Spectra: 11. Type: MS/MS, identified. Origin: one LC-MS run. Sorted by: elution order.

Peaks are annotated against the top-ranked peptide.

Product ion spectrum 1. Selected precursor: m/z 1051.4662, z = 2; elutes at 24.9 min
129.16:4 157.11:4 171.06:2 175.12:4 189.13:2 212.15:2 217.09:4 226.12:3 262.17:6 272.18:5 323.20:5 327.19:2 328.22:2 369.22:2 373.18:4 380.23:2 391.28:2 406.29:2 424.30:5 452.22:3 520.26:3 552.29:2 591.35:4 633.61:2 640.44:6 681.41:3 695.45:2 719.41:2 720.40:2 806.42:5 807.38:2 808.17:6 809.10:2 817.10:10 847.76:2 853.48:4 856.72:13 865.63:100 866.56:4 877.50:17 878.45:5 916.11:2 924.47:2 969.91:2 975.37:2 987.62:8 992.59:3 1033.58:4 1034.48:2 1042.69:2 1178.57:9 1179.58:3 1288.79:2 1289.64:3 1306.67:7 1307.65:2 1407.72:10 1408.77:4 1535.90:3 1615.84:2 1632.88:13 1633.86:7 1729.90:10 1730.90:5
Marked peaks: a2 129.16, y1 175.12, y2 262.17, b3 272.18, y3 391.28, b5-H2O 452.22, y4 520.26, y5 591.35, b7 695.45, y6 719.41, y7 806.42, y7 isotope 807.38, y15++ 817.10, y16-H2O++ 856.72, y16++ 865.63, y8 877.50, y8 isotope 878.45, b9 924.47, y9 992.59, y11 1178.57, y11 isotope 1179.58, y12-NH3 1289.64, y12 1306.67, y12 isotope 1307.65, y13 1407.72, y13 isotope 1408.77, y15 1632.88, y15 isotope 1633.86, y16 1729.90, y16 isotope 1730.90
Sequence: GVDTPPQTQEGDASQAEESR
Assignment confidence: 0.99
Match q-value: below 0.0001 | Protein: Uncharacterized protein (TGME49_221870, S8GJI9)

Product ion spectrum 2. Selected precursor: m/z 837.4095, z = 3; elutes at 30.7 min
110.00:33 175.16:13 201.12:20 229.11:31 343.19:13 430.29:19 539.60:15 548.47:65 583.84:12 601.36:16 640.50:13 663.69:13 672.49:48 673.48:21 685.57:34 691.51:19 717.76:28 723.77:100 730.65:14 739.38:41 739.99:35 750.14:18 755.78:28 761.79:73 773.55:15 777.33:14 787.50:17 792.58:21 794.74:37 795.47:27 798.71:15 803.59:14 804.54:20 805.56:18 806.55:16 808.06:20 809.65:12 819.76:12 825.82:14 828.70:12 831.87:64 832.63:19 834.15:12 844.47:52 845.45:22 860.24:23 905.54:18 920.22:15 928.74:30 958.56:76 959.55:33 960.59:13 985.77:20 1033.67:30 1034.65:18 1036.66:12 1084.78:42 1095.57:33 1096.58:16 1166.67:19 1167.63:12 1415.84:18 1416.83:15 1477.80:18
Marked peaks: immonium H 110.00, y1 175.16, b2 229.11, b3 343.19, y4 430.29, y11++ 548.47, y12++ 583.84, y6 601.36, y13++ 640.50, y7 672.49, y7 isotope 673.48, y21+++ 723.77, y15-H2O++ 730.65, y15++ 739.38, y22+++ 761.79, b14++ 777.33, y8 787.50, b7 792.58, y16++ 803.59, y23+++ 804.54, parent-H2O+++ 831.87, b15++ 834.15, y9 844.47, y9 isotope 845.45, y17++ 860.24, b8 905.54, b17++ 920.22, y18++ 928.74, y10 958.56, y10 isotope 959.55, y19++ 985.77, b9 1033.67, b9 isotope 1034.65, y21++ 1084.78, y11 1095.57, y11 isotope 1096.58, y12 1166.67, y12 isotope 1167.63, b13 1415.84, b13 isotope 1416.83, y15 1477.80
Sequence: VENPTNHIQPTLAHNGDAGNPASR
Assignment confidence: 0.99
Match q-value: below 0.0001 | Protein: Uncharacterized protein (TGME49_225690, S8G5U5)

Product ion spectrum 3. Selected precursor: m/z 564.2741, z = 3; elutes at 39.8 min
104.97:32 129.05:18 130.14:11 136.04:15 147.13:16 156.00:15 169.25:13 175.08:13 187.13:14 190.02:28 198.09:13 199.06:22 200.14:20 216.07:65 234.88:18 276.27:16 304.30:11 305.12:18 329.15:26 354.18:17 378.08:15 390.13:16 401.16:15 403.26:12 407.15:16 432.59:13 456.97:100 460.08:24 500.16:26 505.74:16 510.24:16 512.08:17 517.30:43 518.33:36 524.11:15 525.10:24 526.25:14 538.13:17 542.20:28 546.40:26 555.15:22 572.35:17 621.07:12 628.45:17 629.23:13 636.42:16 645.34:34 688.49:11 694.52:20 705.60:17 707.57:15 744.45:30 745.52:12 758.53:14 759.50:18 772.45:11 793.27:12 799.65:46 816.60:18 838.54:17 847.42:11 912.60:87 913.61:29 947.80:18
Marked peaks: y1 175.08, y2 304.30, b3 390.13, y3 403.26, b4-H2O or y4-NH3 500.16, y4 517.30, b9++ 524.11, y5 645.34, b12++ 694.52, y6 758.53, y13++ 772.45
Sequence: M[Oxidation]LEQAETNLQNVER
Assignment confidence: 0.90
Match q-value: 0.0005 | Protein: Multi-pass transmembrane protein (TGME49_267620, A0A125YH16)

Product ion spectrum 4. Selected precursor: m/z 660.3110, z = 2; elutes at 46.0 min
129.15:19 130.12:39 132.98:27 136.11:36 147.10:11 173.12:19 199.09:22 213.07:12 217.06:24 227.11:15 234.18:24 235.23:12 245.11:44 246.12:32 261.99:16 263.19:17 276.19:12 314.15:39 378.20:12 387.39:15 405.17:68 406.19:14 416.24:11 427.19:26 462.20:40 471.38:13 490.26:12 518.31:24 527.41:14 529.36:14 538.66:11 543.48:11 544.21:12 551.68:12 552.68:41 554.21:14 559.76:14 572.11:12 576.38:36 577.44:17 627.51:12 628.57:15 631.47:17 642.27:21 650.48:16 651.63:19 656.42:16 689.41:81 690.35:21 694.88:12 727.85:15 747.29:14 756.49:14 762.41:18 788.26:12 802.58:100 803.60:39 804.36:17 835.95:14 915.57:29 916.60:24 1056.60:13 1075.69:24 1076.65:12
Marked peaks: y1-H2O 129.15, y1 147.10, a2 217.06, b2-H2O 227.11, b2 245.11, y2 276.19, b3 or y3 405.17, y4 462.20, a4 490.26, b4 518.31, y5 576.38, y5 isotope 577.44, b5 631.47, parent-H2O++ 651.63, y6 689.41, y6 isotope 690.35, y7 802.58, y7 isotope 803.60, y8 or b8 915.57, y9 1075.69, y9 isotope 1076.65
Sequence: DEC[Carbamidomethyl]ILLNGEEK
Assignment confidence: 0.99
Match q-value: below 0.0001 | Protein: Copper chaperone COX17-1, putative (TGME49_240550, A0A125YM89)

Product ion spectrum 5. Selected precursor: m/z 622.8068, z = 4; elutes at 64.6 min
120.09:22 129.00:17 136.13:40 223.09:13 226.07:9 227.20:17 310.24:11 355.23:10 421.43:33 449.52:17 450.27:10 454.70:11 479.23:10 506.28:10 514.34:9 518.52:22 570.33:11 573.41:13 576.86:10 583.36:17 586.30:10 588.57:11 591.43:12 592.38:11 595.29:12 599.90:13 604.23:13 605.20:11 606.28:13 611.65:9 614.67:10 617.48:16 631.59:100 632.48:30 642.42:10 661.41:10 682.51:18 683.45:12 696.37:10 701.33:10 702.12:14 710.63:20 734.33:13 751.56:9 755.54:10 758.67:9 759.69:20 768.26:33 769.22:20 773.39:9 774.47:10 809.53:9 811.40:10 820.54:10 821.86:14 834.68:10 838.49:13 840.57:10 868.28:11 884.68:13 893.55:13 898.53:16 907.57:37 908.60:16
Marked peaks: immonium Y 136.13, b3 226.07, y2 310.24, y8++ 518.52, b6-H2O 573.41, y4 583.36, b6 591.43, b12++ 614.67, y10++ 631.59, y5 682.51, y12++ 710.63, y13++ 768.26, y7 907.57, y7 isotope 908.60
Sequence: GPATYTLSYDGTPEKPQVLC[Carbamidomethyl]YK
Assignment confidence: 0.99
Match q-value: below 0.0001 | Protein: SAG-related sequence SRS34A (SRS34A, A0A125YIJ3)

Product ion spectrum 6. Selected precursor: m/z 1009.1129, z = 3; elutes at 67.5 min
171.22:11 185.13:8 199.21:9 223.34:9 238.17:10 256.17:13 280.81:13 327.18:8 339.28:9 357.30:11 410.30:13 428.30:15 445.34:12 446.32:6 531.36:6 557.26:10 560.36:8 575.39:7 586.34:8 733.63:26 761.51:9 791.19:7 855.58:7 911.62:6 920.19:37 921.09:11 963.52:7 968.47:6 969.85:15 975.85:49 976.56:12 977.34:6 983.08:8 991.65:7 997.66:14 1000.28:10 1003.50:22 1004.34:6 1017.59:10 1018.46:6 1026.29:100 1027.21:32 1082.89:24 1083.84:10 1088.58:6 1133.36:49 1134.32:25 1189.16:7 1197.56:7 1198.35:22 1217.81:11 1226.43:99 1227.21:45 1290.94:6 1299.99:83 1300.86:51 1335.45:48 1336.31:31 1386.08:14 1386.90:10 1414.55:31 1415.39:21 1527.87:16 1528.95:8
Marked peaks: a2 171.22, b2 199.21, y4++ 223.34, b3-H2O 238.17, b3 256.17, y5++ 280.81, b4-H2O 339.28, b4 357.30, b5-H2O 410.30, b5 428.30, y4 445.34, y9++ 531.36, b6-H2O 557.26, y5 560.36, b6 575.39, y12++ 733.63, b8 761.51, y13++ 791.19, y14++ 855.58, y15++ 920.19, y16-H2O++ 968.47, y26+++ 975.85, b18++ 983.08, parent-H2O+++ 1003.50, y17++ 1026.29, y18++ 1082.89, y19++ 1133.36, y20++ 1197.56, y21++ 1226.43, y22++ 1299.99, y23++ 1335.45, y24++ 1386.08, y25++ 1414.55
Sequence: TPGTAFGETLPDEEDIQYEEQDDRGGR
Assignment confidence: 0.99
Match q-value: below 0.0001 | Protein: Uncharacterized protein (TGME49_221370, S8FE04)

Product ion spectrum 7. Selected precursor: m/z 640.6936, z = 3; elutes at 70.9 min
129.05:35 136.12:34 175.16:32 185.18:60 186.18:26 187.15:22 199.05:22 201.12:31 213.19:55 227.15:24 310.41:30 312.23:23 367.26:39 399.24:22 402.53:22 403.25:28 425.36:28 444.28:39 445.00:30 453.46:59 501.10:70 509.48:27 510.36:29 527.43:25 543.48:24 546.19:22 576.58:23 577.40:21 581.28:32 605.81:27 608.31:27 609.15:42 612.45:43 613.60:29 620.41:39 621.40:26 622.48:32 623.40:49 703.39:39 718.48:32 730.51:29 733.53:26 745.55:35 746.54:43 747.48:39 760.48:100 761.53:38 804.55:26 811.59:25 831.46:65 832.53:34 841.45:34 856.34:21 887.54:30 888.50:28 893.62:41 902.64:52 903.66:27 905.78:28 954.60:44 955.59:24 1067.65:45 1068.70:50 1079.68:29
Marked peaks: y1 175.16, b3 367.26, b9++ 453.46, b12++ 581.28, b6 620.41, y7 703.39, b7 733.53, y8 760.48, y8 isotope 761.53, b8 804.55, y9 831.46, y9 isotope 832.53
Sequence: RLPPGVLATLAAGGEAAAER
Assignment confidence: 0.99
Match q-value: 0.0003 | Protein: Ribosome biogenesis regulatory protein (TGME49_320450, A0A125YFE6)

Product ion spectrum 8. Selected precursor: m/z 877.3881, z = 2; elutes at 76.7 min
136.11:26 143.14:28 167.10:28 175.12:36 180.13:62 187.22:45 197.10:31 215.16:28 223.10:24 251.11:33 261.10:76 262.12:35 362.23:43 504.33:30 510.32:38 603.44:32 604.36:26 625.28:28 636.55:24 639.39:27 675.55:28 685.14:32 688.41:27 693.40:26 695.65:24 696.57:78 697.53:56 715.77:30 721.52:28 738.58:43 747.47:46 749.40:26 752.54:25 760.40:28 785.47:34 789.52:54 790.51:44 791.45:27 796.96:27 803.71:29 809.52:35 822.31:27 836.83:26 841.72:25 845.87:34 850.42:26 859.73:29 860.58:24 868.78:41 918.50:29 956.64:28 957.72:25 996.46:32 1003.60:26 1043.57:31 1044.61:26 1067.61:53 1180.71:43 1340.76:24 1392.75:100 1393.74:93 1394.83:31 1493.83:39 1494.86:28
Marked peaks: y1 175.12, b2 261.10, b3 362.23, y4 504.33, y5 603.44, y10-H2O++ 639.39, y12++ 747.47, y6 789.52, parent-H2O++ 868.78, y7 918.50, y9 1180.71, y11 1392.75, y11 isotope 1393.74, y12 1493.83, y12 isotope 1494.86
Sequence: LM[Oxidation]TPDDFEWVEAER
Assignment confidence: 0.99
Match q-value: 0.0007 | Protein: Transmembrane protein (TGME49_224340, S8GET1)

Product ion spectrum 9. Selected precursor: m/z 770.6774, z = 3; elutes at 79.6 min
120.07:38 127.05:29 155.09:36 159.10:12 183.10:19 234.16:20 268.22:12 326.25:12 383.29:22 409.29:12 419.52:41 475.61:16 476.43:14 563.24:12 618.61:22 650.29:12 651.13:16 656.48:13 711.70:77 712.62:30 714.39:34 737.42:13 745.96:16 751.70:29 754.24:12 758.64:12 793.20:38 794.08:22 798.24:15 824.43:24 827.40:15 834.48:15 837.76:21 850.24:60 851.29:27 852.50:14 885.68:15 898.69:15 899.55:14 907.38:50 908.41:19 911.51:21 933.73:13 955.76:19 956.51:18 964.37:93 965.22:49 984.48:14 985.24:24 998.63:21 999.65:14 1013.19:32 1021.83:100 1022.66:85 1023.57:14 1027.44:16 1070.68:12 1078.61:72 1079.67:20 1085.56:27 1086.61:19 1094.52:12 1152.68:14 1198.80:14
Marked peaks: immonium F 120.07, a2 234.16, b3 409.29, y5 563.24, y6 650.29, y7 737.42, y8 824.43, y9 911.51, y11 1085.56, y11 isotope 1086.61, b9-H2O 1094.52
Sequence: NFFNVNDNFLSSSSSSETGEK
Assignment confidence: 0.90
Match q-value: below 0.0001 | Protein: Uncharacterized protein (TGME49_243930, S8F712)

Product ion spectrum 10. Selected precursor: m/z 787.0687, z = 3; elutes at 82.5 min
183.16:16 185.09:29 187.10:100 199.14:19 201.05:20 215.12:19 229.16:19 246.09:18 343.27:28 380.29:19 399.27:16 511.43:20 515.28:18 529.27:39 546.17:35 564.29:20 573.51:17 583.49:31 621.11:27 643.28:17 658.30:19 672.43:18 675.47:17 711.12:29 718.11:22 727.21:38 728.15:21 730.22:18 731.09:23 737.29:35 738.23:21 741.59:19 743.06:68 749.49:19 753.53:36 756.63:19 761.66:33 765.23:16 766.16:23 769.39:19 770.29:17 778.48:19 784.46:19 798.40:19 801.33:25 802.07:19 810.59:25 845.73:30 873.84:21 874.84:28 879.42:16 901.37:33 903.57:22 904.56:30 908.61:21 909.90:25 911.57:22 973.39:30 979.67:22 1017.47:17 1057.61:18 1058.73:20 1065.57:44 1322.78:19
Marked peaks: a2 215.12, y2-NH3 229.16, y2 246.09, y4 511.43, y16+++ 564.29, y6 711.12, y13++ 718.11, y14++ 753.53, y7 798.40, y16++ 845.73, y17++ 909.90, y8 911.57, b20++ 1057.61, y9 1058.73
Sequence: ELEAVQALASSTTFLSAEHQAR
Assignment confidence: 0.99
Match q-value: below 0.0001 | Protein: Uncharacterized protein (TGME49_251890, S8EPF8)

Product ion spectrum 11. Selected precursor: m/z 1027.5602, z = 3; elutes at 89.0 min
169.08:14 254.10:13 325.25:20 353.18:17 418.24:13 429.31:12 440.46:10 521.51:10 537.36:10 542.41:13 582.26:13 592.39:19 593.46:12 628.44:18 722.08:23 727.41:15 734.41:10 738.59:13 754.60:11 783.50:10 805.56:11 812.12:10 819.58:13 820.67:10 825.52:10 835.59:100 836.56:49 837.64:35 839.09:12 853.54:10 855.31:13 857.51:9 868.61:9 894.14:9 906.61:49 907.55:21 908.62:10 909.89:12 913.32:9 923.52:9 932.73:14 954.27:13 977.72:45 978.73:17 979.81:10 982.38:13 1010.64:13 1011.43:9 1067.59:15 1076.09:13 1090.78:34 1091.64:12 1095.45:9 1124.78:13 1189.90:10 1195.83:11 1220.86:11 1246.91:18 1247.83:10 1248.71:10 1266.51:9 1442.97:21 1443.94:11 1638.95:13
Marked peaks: b2-H2O 169.08, y5 429.31, y6 542.41, y16++ 722.08, y8 738.59, b17-H2O++ 754.60, y9 835.59, y9 isotope 836.56, b10 or y19-NH3++ 855.31, b19++ 868.61, y10 906.61, y10 isotope 907.55, y11 977.72, y11 isotope 978.73, y12 1090.78, y12 isotope 1091.64, y13 1189.90, b27++ 1220.86, y14 1246.91, y14 isotope 1247.83, y16 1442.97, y16 isotope 1443.94, b18 1638.95
Sequence: EGAGEAGPGEGVKESLGLPVGVIAAPPVLGGAPK
Assignment confidence: 0.90
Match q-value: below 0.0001 | Protein: C3H1-type domain-containing protein (TGME49_247450, A0A125YQ84)

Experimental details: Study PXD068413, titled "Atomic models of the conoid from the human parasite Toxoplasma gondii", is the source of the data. Species of origin: Toxoplasma gondii. Digested with trypsin. The spectra were recorded on Orbitrap Eclipse. MS2 resolution: low (0.5 m/z tolerance).